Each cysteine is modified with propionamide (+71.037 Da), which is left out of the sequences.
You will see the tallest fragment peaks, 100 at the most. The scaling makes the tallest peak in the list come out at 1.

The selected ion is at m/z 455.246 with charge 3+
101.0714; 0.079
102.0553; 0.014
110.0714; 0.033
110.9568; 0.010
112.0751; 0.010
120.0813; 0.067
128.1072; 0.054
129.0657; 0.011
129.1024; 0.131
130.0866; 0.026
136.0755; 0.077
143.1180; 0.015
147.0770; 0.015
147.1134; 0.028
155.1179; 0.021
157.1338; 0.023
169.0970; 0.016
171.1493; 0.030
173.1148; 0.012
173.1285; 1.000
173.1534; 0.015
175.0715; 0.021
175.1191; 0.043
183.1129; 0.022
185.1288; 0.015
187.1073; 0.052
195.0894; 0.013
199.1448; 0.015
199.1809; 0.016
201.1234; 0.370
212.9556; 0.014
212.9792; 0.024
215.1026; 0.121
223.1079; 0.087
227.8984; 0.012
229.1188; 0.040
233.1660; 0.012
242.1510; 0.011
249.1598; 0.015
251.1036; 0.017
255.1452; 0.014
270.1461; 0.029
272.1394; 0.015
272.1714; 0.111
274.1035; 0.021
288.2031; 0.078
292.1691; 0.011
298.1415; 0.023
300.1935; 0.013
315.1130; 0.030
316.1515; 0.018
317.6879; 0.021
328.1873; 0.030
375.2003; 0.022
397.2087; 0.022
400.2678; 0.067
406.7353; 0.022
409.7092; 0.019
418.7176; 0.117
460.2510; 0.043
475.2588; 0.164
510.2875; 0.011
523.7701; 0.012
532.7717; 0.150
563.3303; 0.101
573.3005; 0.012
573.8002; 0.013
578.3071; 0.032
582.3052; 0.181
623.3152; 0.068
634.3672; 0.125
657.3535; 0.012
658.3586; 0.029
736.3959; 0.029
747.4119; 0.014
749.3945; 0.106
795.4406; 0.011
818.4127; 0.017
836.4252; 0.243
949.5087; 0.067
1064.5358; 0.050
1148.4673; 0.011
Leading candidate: TVVDLSDAYKPR (very high, 99%)
Modified residues: none
Calculated mass: 1362.7143 Da
Bonds covered: 10 of 11
Observed mass: 1362.716 Da
Marked peaks: 136.08 imm. Y; 171.15 internal-VV-28; 173.13 a2; 175.12 y1; 183.11 b2-18; 187.11 internal-VD-28; 199.14 internal-VV; 201.12 b2; 215.10 internal-VD; 229.12 internal-DL; 255.15 y2-17; 272.17 y2; 274.10 internal-SDA; 298.14 internal-DLS-18; 300.19 b3; 316.15 internal-DLS; 317.69 y5^2+; 328.19 internal-VDL; 375.20 y6^2+; 397.21 b4-18; 400.27 y3; 409.71 y7-18^2+; 418.72 y7^2+; 475.26 y8^2+; 510.29 b5-18; 523.77 y9-18^2+; 532.77 y9^2+; 563.33 y4; 573.30 y10-18^2+; 573.80 y10-18^2+ iso1; 582.31 y10^2+; 634.37 y5; 749.39 y6; 818.41 y7-18; 836.43 y7; 949.51 y8; 1064.54 y9

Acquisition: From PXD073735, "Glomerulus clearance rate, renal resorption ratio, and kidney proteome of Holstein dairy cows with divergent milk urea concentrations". Sample from Bos taurus. Recorded for this sample: strain: German Holstein; material: kidney cortex and medulla; medium: total mixed ration, 15% crude protein. Proteins were cut into peptides with trypsin. Measured on Q Exactive HF.